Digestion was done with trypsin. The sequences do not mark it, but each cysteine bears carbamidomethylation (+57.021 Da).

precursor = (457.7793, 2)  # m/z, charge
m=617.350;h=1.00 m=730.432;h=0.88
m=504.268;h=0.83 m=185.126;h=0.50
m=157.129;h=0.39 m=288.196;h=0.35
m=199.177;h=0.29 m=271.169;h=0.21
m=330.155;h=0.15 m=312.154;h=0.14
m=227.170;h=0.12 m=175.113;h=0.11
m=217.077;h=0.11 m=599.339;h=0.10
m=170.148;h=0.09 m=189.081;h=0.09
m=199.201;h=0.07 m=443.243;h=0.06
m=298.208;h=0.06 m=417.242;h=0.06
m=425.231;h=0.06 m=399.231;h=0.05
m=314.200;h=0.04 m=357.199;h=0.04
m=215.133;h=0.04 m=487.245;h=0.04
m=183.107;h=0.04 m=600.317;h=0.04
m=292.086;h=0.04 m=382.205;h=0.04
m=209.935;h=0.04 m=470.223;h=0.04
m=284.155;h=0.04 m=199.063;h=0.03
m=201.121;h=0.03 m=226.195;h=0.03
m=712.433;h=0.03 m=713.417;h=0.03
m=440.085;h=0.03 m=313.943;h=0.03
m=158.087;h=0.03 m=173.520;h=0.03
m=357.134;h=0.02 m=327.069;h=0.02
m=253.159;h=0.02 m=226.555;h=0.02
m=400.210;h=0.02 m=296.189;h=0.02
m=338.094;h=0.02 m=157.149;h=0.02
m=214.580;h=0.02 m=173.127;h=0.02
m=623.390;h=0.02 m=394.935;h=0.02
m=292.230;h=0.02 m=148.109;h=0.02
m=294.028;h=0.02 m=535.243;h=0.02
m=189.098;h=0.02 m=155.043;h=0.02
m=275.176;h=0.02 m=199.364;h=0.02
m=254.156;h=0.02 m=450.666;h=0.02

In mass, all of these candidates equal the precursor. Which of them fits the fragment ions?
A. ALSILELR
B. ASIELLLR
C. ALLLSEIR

ALLLSEIR (C). Ion matches (b and y): 5 for A, 2 for B and 8 for C.

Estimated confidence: near certain, 99%
Fragment annotation:
175.113 y1
288.196 y2
417.242 y3
504.268 y4
617.350 y5
730.432 y6
185.126 b2
298.208 b3
158.087 y1-NH3
271.169 y2-NH3
399.231 y3-H2O
400.210 y3-NH3
487.245 y4-NH3
599.339 y5-H2O
600.317 y5-NH3
712.433 y6-H2O
713.417 y6-NH3
357.199 y6-NH3 2+
157.129 a2
173.127 internal LS-CO
183.107 internal LS-H2O
189.081 internal SE-CO
199.177 internal LL-CO
201.121 internal LS
217.077 internal SE
227.170 internal LL
296.189 internal LLS-H2O
312.154 internal LSE-H2O
314.200 internal LLS
330.155 internal LSE
443.243 internal LLSE